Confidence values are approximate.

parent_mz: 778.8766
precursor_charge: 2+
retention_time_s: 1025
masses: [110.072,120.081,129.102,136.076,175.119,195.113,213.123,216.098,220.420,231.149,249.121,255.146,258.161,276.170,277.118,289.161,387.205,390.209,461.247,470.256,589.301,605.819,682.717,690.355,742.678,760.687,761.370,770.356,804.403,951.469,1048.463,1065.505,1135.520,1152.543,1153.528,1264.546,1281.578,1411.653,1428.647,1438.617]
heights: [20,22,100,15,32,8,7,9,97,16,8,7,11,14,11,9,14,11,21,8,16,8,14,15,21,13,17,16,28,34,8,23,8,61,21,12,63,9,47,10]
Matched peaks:
| m/z | ion |
|---|---|
| 1281.578 | y11 |
| 1152.543 | y10 |
| 1428.647 | y12 |
| 951.469 | y8 |
| 175.119 | y1 |
| 804.403 | y7 |
| 1065.505 | y9 |
| 120.081 | imm. F |
| 461.247 | y4 |
| 770.356 | precursor-NH3++ |
| 589.301 | y5 |
| 690.355 | y6 |
| 276.170 | b2 |
| 387.205 | b3-H2O |
| 1264.546 | y11-NH3 |
| 390.209 | y3 |
| 277.118 | internal FE |
| 258.161 | b2-H2O |
| 289.161 | y2 |
| 216.098 | internal NT |
| 1135.520 | y10-NH3 |
| 249.121 | internal FE-CO |
Top hit: KFESNFNTQATNR (prob. 99%)
Elemental formula: C66H101N21O23; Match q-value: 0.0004; Protein match: Lysozyme C (LYZ, P00698); Location: 51-63

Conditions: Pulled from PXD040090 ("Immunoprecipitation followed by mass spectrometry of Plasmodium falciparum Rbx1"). Sample organism: Plasmodium falciparum 3D7. Interaction partners of the Plasmodium falciparum RING-box protein Rbx1 were identified by Myc-Trap immunoprecipitation from parasites episomally expressing myc-tagged PfRbx1. Wild type D10 parasites processed the same way served as the control, with three experiments each. Experimental condition: treatment: Myc-Trap immunoprecipitation; extract: anti-Myc immunoprecipitate eluate. Proteolysis: trypsin. Mass spectrometer: Q Exactive HF. Fragmentation method: HCD.